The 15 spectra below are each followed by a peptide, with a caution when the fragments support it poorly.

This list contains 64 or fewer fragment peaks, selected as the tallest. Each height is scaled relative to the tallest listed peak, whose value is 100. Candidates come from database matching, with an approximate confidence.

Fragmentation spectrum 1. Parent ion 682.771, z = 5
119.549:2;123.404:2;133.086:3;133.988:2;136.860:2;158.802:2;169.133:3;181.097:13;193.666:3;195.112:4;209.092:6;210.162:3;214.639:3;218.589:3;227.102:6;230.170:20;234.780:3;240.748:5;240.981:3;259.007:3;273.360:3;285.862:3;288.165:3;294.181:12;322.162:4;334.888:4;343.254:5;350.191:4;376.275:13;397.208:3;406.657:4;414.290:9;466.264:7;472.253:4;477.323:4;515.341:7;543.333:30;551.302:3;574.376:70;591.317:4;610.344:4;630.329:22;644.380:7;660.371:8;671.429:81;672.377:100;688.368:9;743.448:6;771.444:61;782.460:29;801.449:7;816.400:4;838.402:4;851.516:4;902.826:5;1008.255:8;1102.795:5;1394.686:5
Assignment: [TMT6plex]-LAEEVPPPPEGLIPAPPVPETTPT[Phospho]PPTK[TMT6plex]
Chance of being right: 0.45
Other candidates: [TMT6plex]-LAEEVPPPPEGLIPAPPVPETT[Phospho]PTPPTK[TMT6plex] (confidence 0.30); [TMT6plex]-LAEEVPPPPEGLIPAPPVPET[Phospho]TPTPPTK[TMT6plex] (confidence 0.10)
Peak assignments for the leading candidate:
m/z 376.275: y(1)
m/z 477.323: y(2)
m/z 574.376: y(3)
m/z 671.429: y(4)
m/z 343.254: b(1)
m/z 414.290: b(2)
m/z 543.333: b(3)
m/z 672.377: b(4)
m/z 771.444: b(5)
m/z 851.516: y(6)-H3PO4
m/z 515.341: a(3)
m/z 644.380: a(4)
m/z 743.448: a(5)
m/z 195.112: int(PP)
m/z 209.092: int(PE-H2O)
m/z 227.102: int(PE)
m/z 294.181: int(VPP)
m/z 397.208: int(PEGL)
m/z 591.317: int(PPPEGL)
m/z 230.170: tag ion

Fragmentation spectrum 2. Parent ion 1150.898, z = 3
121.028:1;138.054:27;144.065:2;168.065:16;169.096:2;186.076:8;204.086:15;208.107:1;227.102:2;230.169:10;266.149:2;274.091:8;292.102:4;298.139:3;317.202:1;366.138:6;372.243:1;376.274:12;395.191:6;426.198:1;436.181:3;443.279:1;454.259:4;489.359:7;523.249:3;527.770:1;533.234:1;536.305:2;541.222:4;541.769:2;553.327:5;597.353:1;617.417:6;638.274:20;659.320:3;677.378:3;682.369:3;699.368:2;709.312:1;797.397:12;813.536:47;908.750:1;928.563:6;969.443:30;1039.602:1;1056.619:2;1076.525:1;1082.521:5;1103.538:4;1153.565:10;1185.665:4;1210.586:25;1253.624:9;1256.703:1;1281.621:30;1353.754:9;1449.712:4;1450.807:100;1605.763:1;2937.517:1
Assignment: [TMT6plex]-SHVEDGDIAGAPASS[Phospho]PEAPPAEQDPVQLK[TMT6plex]
Chance of being right: 0.80
Other candidates: [TMT6plex]-SHVEDGDIAGAPAS[Phospho]SPEAPPAEQDPVQLK[TMT6plex] (confidence 0.20)
Peak assignments for the leading candidate:
m/z 376.274: y(1)
m/z 489.359: y(2)
m/z 617.417: y(3)
m/z 813.536: y(5)
m/z 928.563: y(6)
m/z 1056.619: y(7)
m/z 1185.665: y(8)
m/z 1256.703: y(9)
m/z 1353.754: y(10)
m/z 677.378: y(10)^2
m/z 1450.807: y(11)
m/z 317.202: b(1)
m/z 454.259: b(2)
m/z 553.327: b(3)
m/z 682.369: b(4)
m/z 797.397: b(5)
m/z 969.443: b(7)
m/z 1082.521: b(8)
m/z 541.769: b(8)^2
m/z 1153.565: b(9)
m/z 1210.586: b(10)
m/z 1281.621: b(11)
m/z 1449.712: b(13)
m/z 1039.602: y(7)-NH3
m/z 1076.525: y(18)-H2O^2
m/z 1605.763: b(15)-H3PO4
m/z 1253.624: a(11)
m/z 169.096: int(AP)
m/z 227.102: int(PE)
m/z 266.149: int(APP)
m/z 298.139: int(PEA)
m/z 395.191: int(PEAP)
m/z 426.198: int(PAEQ)
m/z 523.249: int(PPAEQ)
m/z 541.222: int(PAEQD)
m/z 638.274: int(PPAEQD)
m/z 230.169: tag ion

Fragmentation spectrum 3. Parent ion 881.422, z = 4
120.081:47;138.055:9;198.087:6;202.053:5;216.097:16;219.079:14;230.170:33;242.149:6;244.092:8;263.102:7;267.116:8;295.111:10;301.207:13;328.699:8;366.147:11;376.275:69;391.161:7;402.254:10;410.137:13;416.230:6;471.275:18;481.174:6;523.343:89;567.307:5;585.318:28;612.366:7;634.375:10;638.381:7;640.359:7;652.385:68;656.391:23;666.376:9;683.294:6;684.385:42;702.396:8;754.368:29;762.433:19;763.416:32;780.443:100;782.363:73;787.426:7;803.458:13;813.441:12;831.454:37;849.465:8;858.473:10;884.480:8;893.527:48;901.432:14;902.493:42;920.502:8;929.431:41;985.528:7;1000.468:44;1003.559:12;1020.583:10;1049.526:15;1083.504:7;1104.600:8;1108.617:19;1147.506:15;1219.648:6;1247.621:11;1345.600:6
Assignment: [TMT6plex]-LT[Phospho]ALNDSSLDLSMDSDNSMSVPSPTSATK[TMT6plex]
Chance of being right: 0.25
Other candidates: [TMT6plex]-LTALNDS[Phospho]SLDLSMDSDNSMSVPSPTSATK[TMT6plex] (confidence 0.20); [TMT6plex]-LTALNDSS[Phospho]LDLSMDSDNSMSVPSPTSATK[TMT6plex] (confidence 0.05); anything else (confidence 0.50)
Peak assignments for the leading candidate:
m/z 376.275: y(1)
m/z 1083.504: y(19)-H2O^2
m/z 567.307: a(3)
m/z 230.170: tag ion

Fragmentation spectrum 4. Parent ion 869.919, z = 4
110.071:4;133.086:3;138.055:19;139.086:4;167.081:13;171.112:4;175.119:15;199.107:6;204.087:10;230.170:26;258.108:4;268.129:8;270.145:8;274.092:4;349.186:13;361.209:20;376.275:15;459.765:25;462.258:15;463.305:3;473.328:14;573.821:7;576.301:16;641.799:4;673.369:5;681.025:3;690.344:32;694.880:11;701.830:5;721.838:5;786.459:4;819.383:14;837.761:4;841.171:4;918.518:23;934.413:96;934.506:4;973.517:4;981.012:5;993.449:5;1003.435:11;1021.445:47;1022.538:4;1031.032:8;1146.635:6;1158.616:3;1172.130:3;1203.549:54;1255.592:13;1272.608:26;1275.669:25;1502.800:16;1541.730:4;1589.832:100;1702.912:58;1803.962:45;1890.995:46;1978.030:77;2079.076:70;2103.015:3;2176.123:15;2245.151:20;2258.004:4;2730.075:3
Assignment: [TMT6plex]-MTNNEDSLS[Phospho]PTSSTLSNLELDAAEK[TMT6plex]DR
Chance of being right: 0.95
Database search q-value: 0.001
Peak assignments:
m/z 175.119: y(1)
m/z 918.518: y(6)
m/z 459.765: y(6)^2
m/z 1146.635: y(8)
m/z 573.821: y(8)^2
m/z 1275.669: y(9)
m/z 694.880: y(10)^2
m/z 1502.800: y(11)
m/z 1589.832: y(12)
m/z 1702.912: y(13)
m/z 1803.962: y(14)
m/z 1890.995: y(15)
m/z 1978.030: y(16)
m/z 2079.076: y(17)
m/z 2176.123: y(18)
m/z 361.209: b(1)
m/z 462.258: b(2)
m/z 576.301: b(3)
m/z 690.344: b(4)
m/z 819.383: b(5)
m/z 934.413: b(6)
m/z 1021.445: b(7)
m/z 981.012: y(16)-NH3^2
m/z 1031.032: y(17)-H2O^2
m/z 2245.151: y(19)-H3PO4
m/z 1003.435: b(7)-H2O
m/z 1203.549: b(9)-H3PO4
m/z 993.449: a(7)
m/z 171.112: int(PT-CO)
m/z 199.107: int(PT)
m/z 258.108: int(DAA)
m/z 673.369: int(AEK[TMT6plex]D)
m/z 230.170: tag ion

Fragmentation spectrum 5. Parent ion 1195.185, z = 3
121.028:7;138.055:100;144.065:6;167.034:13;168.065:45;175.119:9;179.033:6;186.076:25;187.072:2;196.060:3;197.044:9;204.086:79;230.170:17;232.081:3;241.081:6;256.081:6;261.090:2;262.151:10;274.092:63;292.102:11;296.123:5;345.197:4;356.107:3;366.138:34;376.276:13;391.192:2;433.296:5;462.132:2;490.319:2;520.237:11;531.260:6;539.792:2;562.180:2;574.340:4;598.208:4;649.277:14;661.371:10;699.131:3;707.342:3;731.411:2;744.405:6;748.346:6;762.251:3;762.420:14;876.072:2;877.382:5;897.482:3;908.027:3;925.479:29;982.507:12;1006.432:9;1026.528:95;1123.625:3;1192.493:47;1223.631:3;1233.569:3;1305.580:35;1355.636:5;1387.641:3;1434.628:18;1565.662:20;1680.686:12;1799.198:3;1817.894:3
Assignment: [TMT6plex]-SISGSTYTPS[Phospho]EAGNELDMELGEEEVEEESR
Chance of being right: 0.95
Other candidates: [TMT6plex]-SISGSTYT[Phospho]PSEAGNELDMELGEEEVEEESR (confidence 0.05)
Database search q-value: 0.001
Peak assignments for the leading candidate:
m/z 175.119: y(1)
m/z 262.151: y(2)
m/z 391.192: y(3)
m/z 520.237: y(4)
m/z 649.277: y(5)
m/z 748.346: y(6)
m/z 877.382: y(7)
m/z 1006.432: y(8)
m/z 1192.493: y(10)
m/z 1305.580: y(11)
m/z 1434.628: y(12)
m/z 1565.662: y(13)
m/z 1680.686: y(14)
m/z 574.340: b(4)
m/z 661.371: b(5)
m/z 762.420: b(6)
m/z 925.479: b(7)
m/z 1026.528: b(8)
m/z 744.405: b(6)-H2O
m/z 897.482: a(7)
m/z 230.170: tag ion

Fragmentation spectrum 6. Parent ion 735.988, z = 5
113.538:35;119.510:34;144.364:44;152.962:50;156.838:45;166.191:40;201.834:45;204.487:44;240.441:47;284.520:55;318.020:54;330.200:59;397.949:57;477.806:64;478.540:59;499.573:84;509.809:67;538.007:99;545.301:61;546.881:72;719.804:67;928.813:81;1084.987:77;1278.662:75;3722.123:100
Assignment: [TMT6plex]-SMK[TMT6plex]PSMYEELDRAMLEWFNQQRAK[TMT6plex]
Chance of being right: 0.55
Other candidates: anything else (confidence 0.45)
Peak assignments:
m/z 1278.662: b(17)^2

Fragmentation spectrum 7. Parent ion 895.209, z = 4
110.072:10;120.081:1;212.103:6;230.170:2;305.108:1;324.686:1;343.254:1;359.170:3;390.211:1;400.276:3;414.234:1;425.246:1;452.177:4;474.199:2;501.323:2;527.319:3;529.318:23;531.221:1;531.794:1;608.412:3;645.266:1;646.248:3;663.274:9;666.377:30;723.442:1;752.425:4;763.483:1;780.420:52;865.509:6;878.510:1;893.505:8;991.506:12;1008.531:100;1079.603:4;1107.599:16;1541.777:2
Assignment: no reliable match

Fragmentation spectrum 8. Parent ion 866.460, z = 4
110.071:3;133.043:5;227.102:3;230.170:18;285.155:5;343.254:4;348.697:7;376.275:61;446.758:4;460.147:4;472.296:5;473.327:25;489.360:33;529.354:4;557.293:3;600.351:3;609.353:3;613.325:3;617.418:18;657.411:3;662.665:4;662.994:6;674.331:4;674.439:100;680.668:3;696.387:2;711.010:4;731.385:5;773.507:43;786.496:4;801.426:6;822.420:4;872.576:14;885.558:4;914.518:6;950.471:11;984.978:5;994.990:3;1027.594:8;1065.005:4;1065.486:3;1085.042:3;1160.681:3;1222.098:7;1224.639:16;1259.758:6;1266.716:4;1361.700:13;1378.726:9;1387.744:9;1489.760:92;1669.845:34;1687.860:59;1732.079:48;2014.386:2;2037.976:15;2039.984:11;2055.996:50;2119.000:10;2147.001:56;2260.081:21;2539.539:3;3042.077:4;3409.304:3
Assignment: no confident match

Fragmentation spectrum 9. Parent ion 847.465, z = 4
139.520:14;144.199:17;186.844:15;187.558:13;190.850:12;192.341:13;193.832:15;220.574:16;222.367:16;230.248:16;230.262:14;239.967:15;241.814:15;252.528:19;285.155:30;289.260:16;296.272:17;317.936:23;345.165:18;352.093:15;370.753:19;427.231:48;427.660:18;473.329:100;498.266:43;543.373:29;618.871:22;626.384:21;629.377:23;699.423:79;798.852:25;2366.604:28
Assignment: no peptide assigned

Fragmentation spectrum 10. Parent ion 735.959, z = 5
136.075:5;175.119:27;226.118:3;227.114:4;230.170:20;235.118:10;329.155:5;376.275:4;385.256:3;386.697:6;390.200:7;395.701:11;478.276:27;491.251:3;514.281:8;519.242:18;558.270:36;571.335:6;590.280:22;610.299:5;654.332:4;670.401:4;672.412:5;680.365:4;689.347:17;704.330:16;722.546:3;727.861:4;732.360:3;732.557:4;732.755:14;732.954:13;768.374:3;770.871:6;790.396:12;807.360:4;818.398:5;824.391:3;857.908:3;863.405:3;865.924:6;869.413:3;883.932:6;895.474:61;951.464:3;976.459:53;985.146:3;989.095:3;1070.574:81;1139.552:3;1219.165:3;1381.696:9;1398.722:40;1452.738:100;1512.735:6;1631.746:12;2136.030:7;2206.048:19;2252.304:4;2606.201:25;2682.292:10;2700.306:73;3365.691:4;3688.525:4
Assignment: [TMT6plex]-C[Carbamidomethyl]EAVTADSRPHSPQYPHDGRDDREVWPLR
Chance of being right: 0.99
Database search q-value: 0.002
Peak assignments:
m/z 175.119: y(1)
m/z 385.256: y(3)
m/z 571.335: y(4)
m/z 670.401: y(5)
m/z 478.276: y(7)^2
m/z 1070.574: y(8)
m/z 1398.722: y(11)
m/z 2136.030: y(17)
m/z 2700.306: y(22)
m/z 390.200: b(1)
m/z 519.242: b(2)
m/z 590.280: b(3)
m/z 689.347: b(4)
m/z 790.396: b(5)
m/z 976.459: b(7)
m/z 610.299: b(9)^2
m/z 770.871: b(12)^2
m/z 2606.201: b(21)
m/z 1381.696: y(11)-NH3
m/z 865.924: y(14)-NH3^2
m/z 2206.048: y(18)-NH3
m/z 2682.292: y(22)-H2O
m/z 491.251: a(2)
m/z 732.360: prec-H2O^5
m/z 732.557: prec-NH3^5
m/z 226.118: int(PQ)
m/z 235.118: int(PH)
m/z 329.155: int(DGR)
m/z 136.075: immonium Y
m/z 230.170: tag ion
m/z 732.755: prec-NH3^5 M+1
m/z 732.954: prec-NH3^5 M+2

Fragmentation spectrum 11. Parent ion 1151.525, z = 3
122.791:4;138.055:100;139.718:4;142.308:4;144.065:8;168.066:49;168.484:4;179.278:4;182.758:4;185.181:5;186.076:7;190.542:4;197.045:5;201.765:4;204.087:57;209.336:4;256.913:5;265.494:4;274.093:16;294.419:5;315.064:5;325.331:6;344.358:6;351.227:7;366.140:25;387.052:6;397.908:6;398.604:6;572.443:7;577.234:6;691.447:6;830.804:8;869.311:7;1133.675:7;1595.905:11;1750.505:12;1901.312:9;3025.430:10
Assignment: unknown

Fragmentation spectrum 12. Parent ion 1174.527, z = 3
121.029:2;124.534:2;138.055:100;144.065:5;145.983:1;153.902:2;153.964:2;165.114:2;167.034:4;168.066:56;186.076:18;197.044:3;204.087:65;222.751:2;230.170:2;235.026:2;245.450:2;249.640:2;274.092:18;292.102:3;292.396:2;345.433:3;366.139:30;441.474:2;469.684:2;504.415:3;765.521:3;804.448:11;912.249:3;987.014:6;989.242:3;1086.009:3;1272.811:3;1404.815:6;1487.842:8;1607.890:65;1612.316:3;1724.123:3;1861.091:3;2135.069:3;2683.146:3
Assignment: [Acetyl]-M[Oxidation]ATSELSC[Carbamidomethyl]EVSEENC[Carbamidomethyl]ERREAFWAEWK[TMT6plex]
Chance of being right: 0.25
Other candidates: anything else (confidence 0.75)
Peak assignments:
m/z 1607.890: y(10)
m/z 804.448: y(10)^2
m/z 230.170: tag ion

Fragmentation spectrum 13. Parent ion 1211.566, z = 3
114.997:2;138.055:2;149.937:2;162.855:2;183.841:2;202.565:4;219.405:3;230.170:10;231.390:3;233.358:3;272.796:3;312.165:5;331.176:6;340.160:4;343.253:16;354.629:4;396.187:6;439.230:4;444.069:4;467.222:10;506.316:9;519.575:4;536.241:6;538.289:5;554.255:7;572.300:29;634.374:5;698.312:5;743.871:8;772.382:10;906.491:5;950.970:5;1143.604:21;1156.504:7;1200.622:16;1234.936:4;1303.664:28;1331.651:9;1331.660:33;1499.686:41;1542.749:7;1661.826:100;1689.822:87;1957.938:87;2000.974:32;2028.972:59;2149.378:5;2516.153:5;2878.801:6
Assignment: no peptide assigned

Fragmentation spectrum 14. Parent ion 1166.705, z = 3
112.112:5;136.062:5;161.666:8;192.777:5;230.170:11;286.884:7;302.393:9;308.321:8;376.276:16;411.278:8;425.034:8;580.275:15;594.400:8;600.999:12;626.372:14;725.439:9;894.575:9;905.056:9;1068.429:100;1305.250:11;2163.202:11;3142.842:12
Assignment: no reliable match

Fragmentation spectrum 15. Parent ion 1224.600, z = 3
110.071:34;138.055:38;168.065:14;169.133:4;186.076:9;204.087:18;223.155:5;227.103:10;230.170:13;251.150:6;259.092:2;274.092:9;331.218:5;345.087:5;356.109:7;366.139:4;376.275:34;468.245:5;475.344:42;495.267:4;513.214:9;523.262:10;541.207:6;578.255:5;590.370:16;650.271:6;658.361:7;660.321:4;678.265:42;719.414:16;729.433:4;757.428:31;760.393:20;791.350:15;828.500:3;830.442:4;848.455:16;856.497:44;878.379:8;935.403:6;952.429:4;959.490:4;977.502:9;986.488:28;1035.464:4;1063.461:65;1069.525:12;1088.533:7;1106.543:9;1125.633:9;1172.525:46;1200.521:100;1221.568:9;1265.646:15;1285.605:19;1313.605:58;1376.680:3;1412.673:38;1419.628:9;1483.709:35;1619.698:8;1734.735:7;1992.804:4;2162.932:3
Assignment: [TMT6plex]-TPETVVPTAPELQPSTSTDQPVT[Phospho]PEPTSQATR
Chance of being right: 0.85
Other candidates: anything else (confidence 0.15)
Peak assignments:
m/z 760.393: y(7)
m/z 986.488: y(9)
m/z 331.218: b(1)
m/z 658.361: b(4)
m/z 757.428: b(5)
m/z 856.497: b(6)
m/z 1125.633: b(9)
m/z 1069.525: y(10)-H3PO4
m/z 1265.646: y(12)-H3PO4
m/z 729.433: a(5)
m/z 828.500: a(6)
m/z 230.170: tag ion

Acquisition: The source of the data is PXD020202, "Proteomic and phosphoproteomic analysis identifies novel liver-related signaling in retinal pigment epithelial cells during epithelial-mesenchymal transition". The sample analysed here came from Homo sapiens. Cleaved with trypsin. Spectra were acquired on Q Exactive. Fragments with a clear isotope pattern were recalculated as singly charged ions.